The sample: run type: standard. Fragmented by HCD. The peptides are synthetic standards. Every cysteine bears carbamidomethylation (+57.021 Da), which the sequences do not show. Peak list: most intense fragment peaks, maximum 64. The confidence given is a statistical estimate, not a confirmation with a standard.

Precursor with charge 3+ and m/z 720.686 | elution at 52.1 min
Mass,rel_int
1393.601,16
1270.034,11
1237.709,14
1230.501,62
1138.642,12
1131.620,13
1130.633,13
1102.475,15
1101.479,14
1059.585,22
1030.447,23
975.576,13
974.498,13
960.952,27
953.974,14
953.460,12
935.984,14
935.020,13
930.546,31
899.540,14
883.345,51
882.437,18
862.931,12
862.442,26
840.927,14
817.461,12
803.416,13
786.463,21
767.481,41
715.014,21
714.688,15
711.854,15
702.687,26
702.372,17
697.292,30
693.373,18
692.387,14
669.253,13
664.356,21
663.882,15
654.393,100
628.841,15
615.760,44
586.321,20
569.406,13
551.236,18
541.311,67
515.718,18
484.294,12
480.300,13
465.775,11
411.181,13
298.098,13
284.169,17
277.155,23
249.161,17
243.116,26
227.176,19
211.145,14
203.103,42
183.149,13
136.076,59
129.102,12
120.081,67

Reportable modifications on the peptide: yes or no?
No.

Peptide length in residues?
The peptide is 18 residues long.

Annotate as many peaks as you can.
y2 284.17, y4 484.29, y5 541.31, y6 654.39, y7 767.48, y8 930.55, y8++ 465.78, y9 1059.59, y10 1130.63, b2 298.10, b3 411.18, b8 1030.45, b8++ 515.72, b9 1101.48, b9++ 551.24, b10 1230.50, b10++ 615.76, b11++ 697.29, y1-H2O 129.10, precursor-H2O+++ 714.69, precursor-NH3+++ 715.01, internal IL 227.18, internal YI-CO 249.16, internal YI 277.16, immonium F 120.08, immonium Y 136.08, b9 isotope 1102.48

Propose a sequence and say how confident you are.
CHIEDLDFAEYILGTVHK (confidence 0.99)

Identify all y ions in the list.
y2, y4, y5, y6, y7, y8, y9 and y10.